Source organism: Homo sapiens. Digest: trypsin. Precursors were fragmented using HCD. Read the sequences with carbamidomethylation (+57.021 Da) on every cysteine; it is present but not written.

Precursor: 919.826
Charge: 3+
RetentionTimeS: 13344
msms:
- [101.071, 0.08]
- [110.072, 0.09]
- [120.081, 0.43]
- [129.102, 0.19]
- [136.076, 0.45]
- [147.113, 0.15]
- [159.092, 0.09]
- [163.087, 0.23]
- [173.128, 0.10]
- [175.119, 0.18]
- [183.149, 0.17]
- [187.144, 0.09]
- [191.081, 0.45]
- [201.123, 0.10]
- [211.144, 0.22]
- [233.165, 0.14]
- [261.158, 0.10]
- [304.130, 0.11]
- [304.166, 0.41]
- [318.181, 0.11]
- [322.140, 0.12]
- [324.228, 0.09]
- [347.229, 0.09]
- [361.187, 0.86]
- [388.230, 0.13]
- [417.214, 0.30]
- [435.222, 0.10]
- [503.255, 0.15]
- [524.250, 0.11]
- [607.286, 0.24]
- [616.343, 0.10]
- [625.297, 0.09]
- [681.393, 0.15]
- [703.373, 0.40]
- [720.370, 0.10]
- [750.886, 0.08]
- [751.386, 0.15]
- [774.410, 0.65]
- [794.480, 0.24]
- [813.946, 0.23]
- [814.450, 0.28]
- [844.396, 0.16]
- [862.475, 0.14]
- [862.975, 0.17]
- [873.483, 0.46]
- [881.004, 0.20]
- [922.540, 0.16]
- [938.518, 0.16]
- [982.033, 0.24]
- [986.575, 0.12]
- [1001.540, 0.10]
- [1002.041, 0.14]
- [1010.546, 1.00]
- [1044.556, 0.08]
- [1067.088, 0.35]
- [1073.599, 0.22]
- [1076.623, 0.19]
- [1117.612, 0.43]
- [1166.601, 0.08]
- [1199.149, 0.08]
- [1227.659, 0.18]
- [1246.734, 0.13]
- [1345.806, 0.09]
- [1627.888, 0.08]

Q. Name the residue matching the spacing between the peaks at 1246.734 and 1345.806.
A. The gap amounts to 99.072; the matching residue is valine (V) at residue mass 99.068.

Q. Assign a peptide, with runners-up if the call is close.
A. (carb)-FIGYTLGSDTNTVVGLPRPIHESIK
Assignment confidence: high, 99%

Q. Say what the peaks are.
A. 110.072 (immonium H) | 120.081 (immonium F) | 129.102 (y1-H2O) | 136.076 (immonium Y) | 147.113 (y1) | 163.087 (a1) | 173.128 (internal TV-CO) | 183.149 (internal LP-CO) | 191.081 (b1) | 201.123 (internal TV) | 211.144 (internal LP) | 304.130 (internal GYT-H2O) | 304.166 (b2) | 322.140 (internal GYT) | 347.229 (y3) | 361.187 (b3) | 435.222 (internal IGYT) | 524.250 (b4) | 607.286 (b5-H2O) | 625.297 (b5) | 720.370 (b6-H2O) | 881.004 (y16^2) | 938.518 (y17^2) | 982.033 (y18^2) | 1001.540 (y19-H2O^2) | 1002.041 (y19-NH3^2) | 1010.546 (y19^2) | 1067.088 (y20^2) | 1076.623 (y9) | 1117.612 (y21^2) | 1199.149 (y22^2) | 1227.659 (y23^2) | 1246.734 (y11) | 1345.806 (y12)

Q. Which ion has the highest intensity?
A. The signal at m/z 1010.546 is annotated y19^2: the last 19 residues (GSDTNTVVGLPRPIHESIK), charge 2+.